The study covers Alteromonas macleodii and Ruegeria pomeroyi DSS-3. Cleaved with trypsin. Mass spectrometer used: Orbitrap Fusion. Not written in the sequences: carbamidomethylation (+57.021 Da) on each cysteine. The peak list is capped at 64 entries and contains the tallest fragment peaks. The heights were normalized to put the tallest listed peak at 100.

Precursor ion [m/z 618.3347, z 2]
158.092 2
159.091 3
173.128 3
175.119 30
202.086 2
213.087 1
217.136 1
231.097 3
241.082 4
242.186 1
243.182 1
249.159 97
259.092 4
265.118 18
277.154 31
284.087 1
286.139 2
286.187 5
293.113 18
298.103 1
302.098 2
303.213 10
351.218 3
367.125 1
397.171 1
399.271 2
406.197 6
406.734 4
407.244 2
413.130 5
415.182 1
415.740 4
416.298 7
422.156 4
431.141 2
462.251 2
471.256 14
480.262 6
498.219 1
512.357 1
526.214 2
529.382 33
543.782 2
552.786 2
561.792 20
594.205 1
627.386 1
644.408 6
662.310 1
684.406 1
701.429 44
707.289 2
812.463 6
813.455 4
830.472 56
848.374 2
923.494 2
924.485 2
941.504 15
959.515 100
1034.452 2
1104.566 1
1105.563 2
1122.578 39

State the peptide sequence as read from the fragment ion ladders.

Precursor record: m/z 618.3347 | charge 2+ | neutral mass 1234.655 Da.

y ions read from the C-terminal end; the starting point is water plus a proton (19.018):
y1 175.119: +156.101 = R
y2 303.213: +128.094 = K
y3 416.298: +113.085 = L/I
y4 529.382: +113.084 = L/I
y5 644.408: +115.026 = D
y6 701.429: +57.021 = G
y7 830.472: +129.043 = E
y8 959.515: +129.043 = E
y9 1122.578: +163.063 = Y
Intact peptide (MH+) less the final y ion: 113.08 = L/I

The b ladder begins at 1.007 (a proton) and is read from the N-terminus:
b2 277.154: +276.147 = a gap (could be L/I + Y, in either order)
b3 406.197: +129.043 = E
b? 707.289: +301.092 = a gap (could be D + W, in either order)

This spectrum was matched to IYEEGDLIKR, which has a computed mass of 1234.656 Da. The mass differences alone cannot distinguish L from I.

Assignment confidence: confident, 99%
Annotation:
y1: 175.119
y2: 303.213
y3: 416.298
y4: 529.382
y5: 644.408
y6: 701.429
y6²⁺: 351.218
y7: 830.472
y7²⁺: 415.740
y8: 959.515
y8²⁺: 480.262
y9: 1122.578
y9²⁺: 561.792
b2: 277.154
b3: 406.197
b6: 707.289
y1-NH3: 158.092
y2-NH3: 286.187
y3-NH3: 399.271
y4-NH3: 512.357
y5-NH3: 627.386
y6-NH3: 684.406
y7-H2O: 812.463
y7-H2O²⁺: 406.734
y8-H2O: 941.504
y8-H2O²⁺: 471.256
y9-H2O: 1104.566
y9-H2O²⁺: 552.786
a2: 249.159
int EE-CO: 231.097
int EE-H2O: 241.082
int IK: 242.186
int EE: 259.092
int YE-CO: 265.118
int EGD-H2O: 284.087
int GDL: 286.139
int YE: 293.113
int EGD: 302.098
int EGDL: 415.182
int YEE: 422.156
int EEGD: 431.141